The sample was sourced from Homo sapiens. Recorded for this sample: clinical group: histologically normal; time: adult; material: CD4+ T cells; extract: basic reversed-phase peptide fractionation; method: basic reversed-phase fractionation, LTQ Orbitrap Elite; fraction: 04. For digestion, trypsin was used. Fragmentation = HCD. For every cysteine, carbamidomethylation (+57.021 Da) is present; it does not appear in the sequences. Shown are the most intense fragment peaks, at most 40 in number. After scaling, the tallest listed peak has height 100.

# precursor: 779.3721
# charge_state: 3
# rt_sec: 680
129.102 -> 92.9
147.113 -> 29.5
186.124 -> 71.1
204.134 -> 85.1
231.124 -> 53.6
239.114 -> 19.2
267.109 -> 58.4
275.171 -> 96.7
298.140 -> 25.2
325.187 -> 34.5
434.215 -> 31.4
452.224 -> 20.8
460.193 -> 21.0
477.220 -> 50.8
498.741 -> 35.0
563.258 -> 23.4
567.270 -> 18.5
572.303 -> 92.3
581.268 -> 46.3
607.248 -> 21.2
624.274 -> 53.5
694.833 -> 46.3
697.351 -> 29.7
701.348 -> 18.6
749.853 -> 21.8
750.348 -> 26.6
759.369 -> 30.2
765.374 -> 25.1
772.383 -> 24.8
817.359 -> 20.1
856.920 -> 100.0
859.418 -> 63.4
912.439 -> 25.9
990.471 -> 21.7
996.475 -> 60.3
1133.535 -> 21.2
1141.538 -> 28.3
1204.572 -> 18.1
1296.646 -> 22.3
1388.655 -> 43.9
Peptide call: [Carbamyl]-EGKHEPVQPSAHHSAEPAEAGK
Confidence: near certain
Theoretical neutral mass: 2335.0941 Da | Backbone bonds with an ion: 12 of 21 | From protein: Methyl-CpG-binding protein 2 (MECP2, P51608) | Observed mass: 2335.094 Da
Ion assignments: 129.10 [y1-H2O]; 147.11 [y1]; 186.12 [y2-H2O]; 204.13 [y2]; 239.11 [b4-H2O^2]; 267.11 [int(HE)]; 275.17 [y3]; 298.14 [int(AEP)]; 325.19 [int(PVQ)]; 452.22 [int(GKHE)]; 477.22 [b4-H2O]; 498.74 [y10^2]; 567.27 [y11^2]; 572.30 [y6]; 607.25 [b5-NH3]; 624.27 [b5]; 694.83 [y14^2]; 701.35 [y7]; 749.85 [y15-H2O^2]; 750.35 [y15-NH3^2]; 772.38 [y8]; 856.92 [y17^2]; 859.42 [y9]; 912.44 [y18-H2O^2]; 996.48 [y10]; 1133.54 [y11]; 1204.57 [y12]; 1388.66 [y14]